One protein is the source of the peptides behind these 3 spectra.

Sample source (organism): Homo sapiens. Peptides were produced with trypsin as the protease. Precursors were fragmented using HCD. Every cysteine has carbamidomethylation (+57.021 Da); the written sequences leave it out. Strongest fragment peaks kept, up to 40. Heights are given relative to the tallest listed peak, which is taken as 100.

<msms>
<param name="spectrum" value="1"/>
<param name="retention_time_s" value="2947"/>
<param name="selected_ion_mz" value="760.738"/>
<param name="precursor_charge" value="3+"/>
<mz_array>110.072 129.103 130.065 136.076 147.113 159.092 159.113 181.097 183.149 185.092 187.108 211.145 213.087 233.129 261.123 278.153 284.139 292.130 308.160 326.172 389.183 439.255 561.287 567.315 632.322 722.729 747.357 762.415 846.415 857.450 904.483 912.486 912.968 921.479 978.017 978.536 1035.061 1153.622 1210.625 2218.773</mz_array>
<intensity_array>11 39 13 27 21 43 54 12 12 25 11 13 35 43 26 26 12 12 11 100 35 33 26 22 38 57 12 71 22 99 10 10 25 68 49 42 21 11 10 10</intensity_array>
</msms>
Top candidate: DPLLQPGRGQIMKVDAPWMK
Est. probability: 99%
Other contenders: none in contention
Annotation:
mz,ion
129.10,y_1-H2O
147.11,y_1
159.09,immonium W
183.15,int(PL-CO)
185.09,a_2
211.15,int(PL)
213.09,b_2
278.15,y_2
284.14,int(PW)
308.16,b_3-H2O
326.17,b_3
439.26,b_4
561.29,y_4
567.32,b_5
632.32,y_5
846.42,y_7
857.45,y_15++
912.97,y_16-NH3++
921.48,y_16++
978.02,y_17++

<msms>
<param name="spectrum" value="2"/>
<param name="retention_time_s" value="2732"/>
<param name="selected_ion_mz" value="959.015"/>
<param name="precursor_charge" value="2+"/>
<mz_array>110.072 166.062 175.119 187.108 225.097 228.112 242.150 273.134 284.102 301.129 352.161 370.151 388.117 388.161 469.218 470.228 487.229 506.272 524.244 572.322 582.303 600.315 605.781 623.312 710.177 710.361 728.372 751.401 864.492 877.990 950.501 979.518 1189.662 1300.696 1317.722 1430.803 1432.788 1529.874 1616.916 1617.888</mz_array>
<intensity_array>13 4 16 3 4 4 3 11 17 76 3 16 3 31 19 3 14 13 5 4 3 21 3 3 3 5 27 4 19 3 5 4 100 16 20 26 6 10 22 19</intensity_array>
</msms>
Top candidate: YHSVLQPLDIKVYADR
Est. probability: 99%
Other contenders: none in contention
Annotation:
mz,ion
110.07,immonium H
175.12,y_1
187.11,int(SV)
225.10,int(HS)
242.15,int(LQ)
273.13,a_2
301.13,b_2
370.15,b_3-H2O
388.16,b_3
469.22,b_4-H2O
487.23,b_4
524.24,y_4
572.32,a_5
582.30,b_5-H2O
600.32,b_5
623.31,y_5
710.36,b_6-H2O
728.37,b_6
751.40,y_6
864.49,y_7
950.50,p-NH3++
979.52,y_8
1189.66,y_10
1300.70,y_11-NH3
1317.72,y_11
1430.80,y_12
1529.87,y_13
1616.92,y_14

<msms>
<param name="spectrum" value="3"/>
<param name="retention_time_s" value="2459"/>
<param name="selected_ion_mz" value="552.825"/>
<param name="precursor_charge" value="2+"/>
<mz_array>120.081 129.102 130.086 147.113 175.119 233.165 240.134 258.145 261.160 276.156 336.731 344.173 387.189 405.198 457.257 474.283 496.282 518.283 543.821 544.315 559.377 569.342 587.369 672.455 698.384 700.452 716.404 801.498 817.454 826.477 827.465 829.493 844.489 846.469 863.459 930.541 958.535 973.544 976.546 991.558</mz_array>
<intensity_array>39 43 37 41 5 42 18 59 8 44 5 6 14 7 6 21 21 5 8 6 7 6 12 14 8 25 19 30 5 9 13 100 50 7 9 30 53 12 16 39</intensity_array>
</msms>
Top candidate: LFGRILEEK
Est. probability: 99%
Other contenders: none in contention
Annotation:
mz,ion
120.08,immonium F
129.10,y_1-H2O
130.09,y_1-NH3
147.11,y_1
233.17,a_2
258.15,y_2-H2O
261.16,b_2
276.16,y_2
387.19,y_3-H2O
405.20,y_3
457.26,b_4-NH3
474.28,b_4
496.28,y_8++
518.28,y_4
543.82,p-H2O++
544.32,p-NH3++
587.37,b_5
672.46,a_6
700.45,b_6
801.50,a_7
826.48,y_7-H2O
827.47,y_7-NH3
829.49,b_7
844.49,y_7
930.54,a_8
958.54,b_8
973.54,y_8-H2O
991.56,y_8

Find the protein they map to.
D-amino-acid oxidase (DAO, P14920).

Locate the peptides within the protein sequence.
YHSVLQPLDIKVYADR (23-38), DPLLQPGRGQIMKVDAPWMK (192-211), LFGRILEEK (329-337).

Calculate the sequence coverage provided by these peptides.
A total of 45 of 347 residues (13%).